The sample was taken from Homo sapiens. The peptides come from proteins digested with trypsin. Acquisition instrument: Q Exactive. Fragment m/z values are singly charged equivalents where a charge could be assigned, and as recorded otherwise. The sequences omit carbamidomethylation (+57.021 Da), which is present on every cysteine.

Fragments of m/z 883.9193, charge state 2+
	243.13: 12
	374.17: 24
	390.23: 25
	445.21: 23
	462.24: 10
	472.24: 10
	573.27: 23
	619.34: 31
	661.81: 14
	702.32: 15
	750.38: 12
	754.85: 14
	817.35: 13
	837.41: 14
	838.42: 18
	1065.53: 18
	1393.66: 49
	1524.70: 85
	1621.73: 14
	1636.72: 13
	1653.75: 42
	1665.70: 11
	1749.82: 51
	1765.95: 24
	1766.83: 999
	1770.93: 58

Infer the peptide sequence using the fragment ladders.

The precursor, m/z 883.9193 with charge state 2+, has neutral mass 1765.824 Da.

We read the y series from the C-terminus, starting from water plus a proton (19.018):
y(n) 390.23: +371.21 = a stretch of undetermined residues
y(n) 619.34: +229.11 = tentatively Q + T, order unknown
y(n) 750.38: +131.04 = M
y(n) 837.41: +87.03 = S
y(n) 1065.53: +228.12 = tentatively D + L/I, or E + V, order unknown
y(n) 1393.66: +328.13 = a stretch of undetermined residues
y(n) 1524.70: +131.04 = M
y(n) 1653.75: +129.05 = E
From the last y ion up to MH+: 113.08 = L/I

b series | from N-terminus | start H+ (1.007):
b2 243.13: +242.12 = tentatively E + L/I, or K + N, order unknown
b3 374.17: +131.04 = M
b4 445.21: +71.04 = A
b5 573.27: +128.06 = Q
b6 702.32: +129.05 = E
b7 817.35: +115.03 = D

Between the cleavages of b 817.35 and y 837.41, by the precursor mass: 113.08 = L/I

From these steps alone: LEMAQEDLSM<gap 229.11><gap 371.21>. Mass does not tell L from I, so L stands for either.

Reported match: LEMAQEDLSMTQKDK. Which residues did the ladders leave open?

229.11 Da is TQ, whose residues add up to 229.106.
371.21 Da is KDK, whose residues add up to 371.217.
The peptide's calculated mass is 1765.823 Da.

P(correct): 99%
Fragment annotation:
- b2, 243.13
- b3, 374.17
- y3, 390.23
- b4, 445.21
- b5, 573.27
- y5, 619.34
- y11++, 661.81
- b6, 702.32
- y6, 750.38
- b7, 817.35
- y7, 837.41
- y9, 1065.53
- y12, 1393.66
- y13, 1524.70
- y14-NH3, 1636.72
- y14, 1653.75
- precursor, 1766.83